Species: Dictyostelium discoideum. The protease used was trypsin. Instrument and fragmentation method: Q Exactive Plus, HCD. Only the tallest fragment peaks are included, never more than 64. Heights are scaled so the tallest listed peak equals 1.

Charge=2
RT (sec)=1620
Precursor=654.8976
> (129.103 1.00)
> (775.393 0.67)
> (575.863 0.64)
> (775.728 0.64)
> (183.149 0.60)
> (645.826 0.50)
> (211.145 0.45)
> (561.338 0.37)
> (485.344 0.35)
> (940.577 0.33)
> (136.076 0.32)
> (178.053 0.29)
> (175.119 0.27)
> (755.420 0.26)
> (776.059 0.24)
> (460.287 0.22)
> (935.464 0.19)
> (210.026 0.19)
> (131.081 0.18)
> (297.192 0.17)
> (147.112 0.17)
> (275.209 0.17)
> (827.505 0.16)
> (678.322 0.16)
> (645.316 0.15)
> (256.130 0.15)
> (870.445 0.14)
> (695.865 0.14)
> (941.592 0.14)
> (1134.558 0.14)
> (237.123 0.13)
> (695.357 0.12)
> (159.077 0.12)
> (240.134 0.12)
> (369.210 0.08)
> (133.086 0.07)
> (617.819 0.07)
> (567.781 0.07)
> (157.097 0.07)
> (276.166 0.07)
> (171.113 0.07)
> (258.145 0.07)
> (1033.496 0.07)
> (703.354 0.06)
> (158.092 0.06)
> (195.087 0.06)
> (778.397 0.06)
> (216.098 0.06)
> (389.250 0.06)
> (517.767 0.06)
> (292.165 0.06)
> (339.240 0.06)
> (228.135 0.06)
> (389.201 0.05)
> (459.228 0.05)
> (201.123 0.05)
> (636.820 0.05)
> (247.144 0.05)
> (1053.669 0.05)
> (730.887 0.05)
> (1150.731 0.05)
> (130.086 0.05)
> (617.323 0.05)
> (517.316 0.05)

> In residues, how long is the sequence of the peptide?
Peptide length = 12 residues.

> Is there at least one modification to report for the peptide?
No modifications to list.

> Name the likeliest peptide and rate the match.
1. SAPIIENVPIKK (0.99)

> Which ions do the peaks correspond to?
129.10,y1-H2O
130.09,y1-NH3
131.08,a2
147.11,y1
159.08,b2
228.14,a3
256.13,b3
275.21,y2
339.24,int(PIK)
369.21,b4
485.34,y4
575.86,y10^2
827.51,y7
940.58,y8
1053.67,y9
1150.73,y10

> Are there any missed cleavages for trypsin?
The peptide has 1, after K11.

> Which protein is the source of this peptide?
Actobindin-B/C (abnB, Q55DU1), residues 27 to 38.